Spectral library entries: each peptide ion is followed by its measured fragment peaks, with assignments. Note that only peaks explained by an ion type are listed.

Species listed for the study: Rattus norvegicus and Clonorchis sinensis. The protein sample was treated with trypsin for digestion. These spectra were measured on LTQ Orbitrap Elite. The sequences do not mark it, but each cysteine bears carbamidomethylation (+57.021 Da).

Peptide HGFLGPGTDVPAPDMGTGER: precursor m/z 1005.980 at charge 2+
110.07 78 immonium H
112.09 6 immonium R-NH3
120.08 24 immonium F
141.10 4 int PA-CO
155.08 7 int GP
158.09 5 y1-NH3
167.09 18 a2
169.10 6 int PA
175.12 23 y1
195.09 100 b2
213.09 6 int PD
314.17 10 a3
324.15 68 b3-H2O
342.16 66 b3
371.16 12 int PGTD
381.18 5 int PAPD
427.25 7 a4
455.24 12 b4
484.27 5 a5
512.26 11 b5
633.27 4 y6-NH3
650.30 54 y6
845.35 4 y8-NH3
862.38 13 y8
882.41 6 b9
1013.44 6 y10-NH3
1030.47 40 y10
1129.54 35 y11
1244.55 5 y12
1402.63 6 y14
1499.68 10 y15
1556.71 16 y16
1669.81 8 y17
Probability: 99%

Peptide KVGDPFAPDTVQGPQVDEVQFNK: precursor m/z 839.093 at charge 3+
101.07 47 immonium Q
120.08 41 immonium F
129.10 98 y1-H2O
130.09 16 y1-NH3
147.11 38 y1
261.16 53 y2
283.14 55 int QGP
296.13 54 int PDT-H2O
314.14 49 int PDT
316.17 43 int PFA
325.19 20 int PQV
344.15 40 int VDE
357.18 14 int EVQ
382.21 14 b4-H2O
400.22 56 b4
408.23 49 y3
440.22 23 y7++
472.21 16 int QVDE
519.26 25 y4-NH3
536.28 33 y4
541.27 20 int PDTVQ
569.26 19 int PQVDE
635.35 23 y5
644.34 17 b6
687.39 19 a7
715.38 100 b7
764.40 23 y6
879.42 37 y7
927.46 17 b9
978.49 16 y8
1010.49 24 b10-H2O
1028.51 22 b10
1127.58 18 b11
1260.60 15 y11
Probability: 99%

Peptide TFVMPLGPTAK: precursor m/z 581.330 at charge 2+
104.05 6 immonium M
120.08 57 immonium F
127.09 7 int GP-CO
129.10 25 y1-H2O
130.09 10 y1-NH3
147.11 16 y1
155.08 9 int GP
171.11 4 int LG
181.10 5 int PT-H2O
183.15 12 int PL-CO
199.11 6 int PT
200.14 5 y2-H2O
201.13 6 y2-NH3
203.12 5 int VM-CO
211.14 7 int PL
218.15 9 y2
221.13 100 a2
228.13 5 y5-H2O++
231.12 4 int VM
238.12 5 int GPT-H2O
249.12 58 b2
256.13 5 int GPT
268.17 8 int PLG
319.20 4 y3
348.19 5 b3
416.25 14 y4
473.27 28 y5
586.36 8 y6
683.41 22 y7
814.45 6 y8
Probability: 99%

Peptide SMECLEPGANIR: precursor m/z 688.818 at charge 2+
102.06 15 immonium E
104.05 11 immonium M
112.09 10 immonium R-NH3
133.04 20 immonium C(cam)
158.09 13 y1-NH3
175.12 63 y1
191.09 77 a2
219.08 38 b2
226.12 21 int PGA
271.18 7 y2-NH3
288.20 19 y2
340.16 22 int PGAN
348.12 13 b3
356.19 9 int GANI
403.16 12 int ECL
453.25 9 int PGANI
530.30 6 y5
610.33 14 y6-NH3
627.36 100 y6
756.40 20 y7
869.49 14 y8
1029.52 10 y9
Probability: 99%